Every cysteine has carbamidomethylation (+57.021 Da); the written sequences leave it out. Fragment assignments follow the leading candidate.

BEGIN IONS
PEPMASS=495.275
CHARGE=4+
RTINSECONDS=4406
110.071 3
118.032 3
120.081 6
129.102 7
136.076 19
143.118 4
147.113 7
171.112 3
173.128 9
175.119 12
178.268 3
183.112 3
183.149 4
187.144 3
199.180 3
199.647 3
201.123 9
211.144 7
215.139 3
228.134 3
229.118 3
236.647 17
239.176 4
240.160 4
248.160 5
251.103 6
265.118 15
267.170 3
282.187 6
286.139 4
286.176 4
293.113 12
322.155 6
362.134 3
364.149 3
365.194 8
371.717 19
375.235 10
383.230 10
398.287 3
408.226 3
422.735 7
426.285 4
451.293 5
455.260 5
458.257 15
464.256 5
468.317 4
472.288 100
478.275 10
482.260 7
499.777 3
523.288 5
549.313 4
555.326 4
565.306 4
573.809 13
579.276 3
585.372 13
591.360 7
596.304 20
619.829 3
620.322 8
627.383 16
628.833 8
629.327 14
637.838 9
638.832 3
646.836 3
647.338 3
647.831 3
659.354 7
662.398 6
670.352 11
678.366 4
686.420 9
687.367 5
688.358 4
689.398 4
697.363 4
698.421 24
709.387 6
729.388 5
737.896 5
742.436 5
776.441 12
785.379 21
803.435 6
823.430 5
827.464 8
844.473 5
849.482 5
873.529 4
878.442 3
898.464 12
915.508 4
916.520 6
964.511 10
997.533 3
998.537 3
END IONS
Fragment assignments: 175.119 = y1; 375.235 = y3; 472.288 = y4; 236.647 = y4++; 585.372 = y5; 686.420 = y6; 482.260 = b9++; 646.836 = b12++; 697.363 = b13++; 455.260 = y4-NH3; 228.134 = y4-NH3++; 499.777 = y9-NH3++; 737.896 = y13-NH3++; 637.838 = b12-H2O++; 688.358 = b13-H2O++; 136.076 = imm(Y); 647.338 = b12++ isotope
Shortlist:
- LMGGKAYNKVETTIPSIR | 45%
- LMGGKAYNKVETTPISIR | 25%
The order of two neighbouring residues is in doubt.
Precursor neutral mass: 1977.071 Da

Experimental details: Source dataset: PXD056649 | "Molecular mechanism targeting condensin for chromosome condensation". Sample origin: Saccharomyces cerevisiae. Purified proteins crosslinked with BS3 (or EDC/NHS), resolved by SDS-PAGE, bands reduced, alkylated, digested with GluC plus trypsin or trypsin only; EASY-Spray 50 cm C18 nanoLC, Orbitrap Fusion Lumos, high/high MS and MS2 in Orbitrap. Conditions of this sample: material: recombinant full-length Sgo1 with condensin holo-complex; treatment: BS3 crosslinking; extract: gel band, GluC then trypsin digest. Enzyme: trypsin. Spectra from Orbitrap Fusion Lumos.